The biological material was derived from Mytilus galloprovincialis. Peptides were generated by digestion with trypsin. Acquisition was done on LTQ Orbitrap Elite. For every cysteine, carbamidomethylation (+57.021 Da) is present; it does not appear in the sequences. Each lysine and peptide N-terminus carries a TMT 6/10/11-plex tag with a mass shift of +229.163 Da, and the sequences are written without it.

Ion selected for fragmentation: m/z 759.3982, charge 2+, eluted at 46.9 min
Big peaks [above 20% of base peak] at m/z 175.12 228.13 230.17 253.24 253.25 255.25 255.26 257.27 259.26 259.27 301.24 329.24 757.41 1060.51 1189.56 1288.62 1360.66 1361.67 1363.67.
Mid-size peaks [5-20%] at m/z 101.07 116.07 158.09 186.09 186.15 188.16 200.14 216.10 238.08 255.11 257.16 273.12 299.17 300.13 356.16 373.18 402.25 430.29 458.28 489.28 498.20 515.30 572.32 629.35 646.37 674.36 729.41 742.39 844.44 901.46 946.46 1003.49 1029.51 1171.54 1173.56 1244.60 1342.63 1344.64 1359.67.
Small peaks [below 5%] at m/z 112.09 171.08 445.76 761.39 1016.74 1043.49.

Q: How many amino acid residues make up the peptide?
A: 14 residues long.

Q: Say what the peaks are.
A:
175.12	y1 +R
402.25	y4 +GAV
489.28	y5 +S
674.36	y7 +GQ
761.39	y8 +S
946.46	y10 +GQ
1003.49	y11 +G
1060.51	y12 +G
1189.56	y13 +E
329.24	b1 +V
458.28	b2 +E
515.30	b3 +G
572.32	b4 +G
629.35	b5 +G
757.41	b6 +Q
844.44	b7 +S
901.46	b8 +G
1029.51	b9 +Q
1173.56	b11 +SG
1244.60	b12 +A
158.09	y1-NH3
257.16	y2-NH3
1043.49	y12-NH3
1171.54	y13-H2O
301.24	a1
430.29	a2
729.41	a6
216.10	internal-SGA
228.13	internal-GAV
255.11	internal-GQS-H2O
273.12	internal-GQS
300.13	internal-GGGQ
101.07	immonium Q
112.09	immonium R-NH3
230.17	whole tag

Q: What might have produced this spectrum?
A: VEGGGQSGQSGAVR (99%)

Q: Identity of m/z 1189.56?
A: That's y13 at m/z 1189.56, in other words the last 13 residues (EGGGQSGQSGAVR), charge 1+.

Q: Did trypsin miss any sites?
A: Count: 0.

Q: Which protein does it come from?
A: Small subunit ribosomal protein S9 (MGAL_10B039509, A0A8B6GJM3), residues 19 to 32.

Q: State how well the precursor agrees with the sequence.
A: That is an error of +1.4 ppm, since the calculated m/z is 759.3971.